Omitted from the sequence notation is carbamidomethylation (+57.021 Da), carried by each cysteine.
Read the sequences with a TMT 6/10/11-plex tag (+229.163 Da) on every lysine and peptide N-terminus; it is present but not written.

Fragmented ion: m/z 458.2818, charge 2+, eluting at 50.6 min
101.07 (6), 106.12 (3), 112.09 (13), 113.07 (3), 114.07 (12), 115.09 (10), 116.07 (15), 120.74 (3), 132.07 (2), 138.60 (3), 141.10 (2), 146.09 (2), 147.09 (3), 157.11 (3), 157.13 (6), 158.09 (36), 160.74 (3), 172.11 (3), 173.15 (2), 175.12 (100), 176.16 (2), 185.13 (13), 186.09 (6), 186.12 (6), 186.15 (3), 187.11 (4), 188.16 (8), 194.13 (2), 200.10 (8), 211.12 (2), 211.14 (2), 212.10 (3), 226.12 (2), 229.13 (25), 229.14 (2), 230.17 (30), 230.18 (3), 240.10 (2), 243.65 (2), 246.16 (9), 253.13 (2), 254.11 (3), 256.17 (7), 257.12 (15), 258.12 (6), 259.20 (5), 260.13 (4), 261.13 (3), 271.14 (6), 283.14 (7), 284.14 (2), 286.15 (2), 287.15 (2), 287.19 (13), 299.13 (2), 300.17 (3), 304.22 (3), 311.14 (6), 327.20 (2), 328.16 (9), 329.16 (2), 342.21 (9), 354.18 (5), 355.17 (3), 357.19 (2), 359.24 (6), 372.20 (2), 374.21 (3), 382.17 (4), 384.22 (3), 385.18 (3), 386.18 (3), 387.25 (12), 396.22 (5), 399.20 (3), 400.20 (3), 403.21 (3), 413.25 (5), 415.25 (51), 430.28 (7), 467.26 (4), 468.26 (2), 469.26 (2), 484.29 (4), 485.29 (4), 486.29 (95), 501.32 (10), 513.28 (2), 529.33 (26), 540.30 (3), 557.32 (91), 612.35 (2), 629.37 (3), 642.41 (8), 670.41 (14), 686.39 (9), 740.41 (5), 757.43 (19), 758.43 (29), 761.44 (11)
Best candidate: GQAALAR (99%)
Mods: only the fixed ones
Formula: C36[13C]4H71N12[15N]O11
Theoretical neutral mass: 914.5501 Da
Mass error: -1.1 ppm
Share of listed intensity explained: 68%
Measured neutral mass: 914.549 Da
Ion assignments:
imm(Q)	101.07
imm(R-NH3)	112.09
y1-H2O	157.11
int AL-CO	157.13
y1-NH3	158.09
int QA-CO	172.11
y1	175.12
int AL	185.13
int QA	200.10
y2-NH3	229.13
cleaved tag	230.17
y2	246.16
int AAL	256.17
a1	259.20
int QAA	271.14
b1	287.19
int AALA	327.20
y3-NH3	342.21
y3	359.24
int QAAL	384.22
a2	387.25
y4-NH3	413.25
b2	415.25
y4	430.28
b3-NH3	469.26
y5-NH3	484.29
b3	486.29
y5	501.32
a4	529.33
b4-NH3	540.30
b4	557.32
y6-NH3	612.35
y6	629.37
a5	642.41
b5	670.41

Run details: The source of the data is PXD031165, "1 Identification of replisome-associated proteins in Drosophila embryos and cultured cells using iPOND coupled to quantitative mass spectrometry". The analysed material came from Drosophila melanogaster. Sample details: material: whole embryos; time: 3-5 h after egg laying (post-MZT); extract: iPOND streptavidin pull-down of EdU-labelled nascent chromatin; multiplexed conditions: EdU pulse and thymidine chase replicates. Digestion protease: trypsin. Fragmented by HCD.